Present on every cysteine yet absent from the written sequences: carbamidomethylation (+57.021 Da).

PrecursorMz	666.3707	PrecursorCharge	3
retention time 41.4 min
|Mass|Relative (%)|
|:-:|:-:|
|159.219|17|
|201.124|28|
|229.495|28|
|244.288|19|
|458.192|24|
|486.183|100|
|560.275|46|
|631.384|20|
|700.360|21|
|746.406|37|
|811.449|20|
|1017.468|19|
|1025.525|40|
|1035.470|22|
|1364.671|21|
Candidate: SKGNVVDPLDIIDGISLNK
Estimated probability: 0.60
Fragment assignments: 631.384 y6, 746.406 y7 +D, 700.360 b7, 1025.525 b10 +PLD

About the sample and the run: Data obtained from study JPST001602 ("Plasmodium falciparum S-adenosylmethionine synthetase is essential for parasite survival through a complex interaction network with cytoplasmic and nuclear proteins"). Recorded for this sample: organism: Plasmodium falciparum; strain: NF54; extract: streptavidin pull-down of biotinylated proteins; method: nanoLC-MS/MS Orbitrap Exploris 480 DDA positive mode. The proteins had been digested by trypsin. Fragmentation was done with HCD.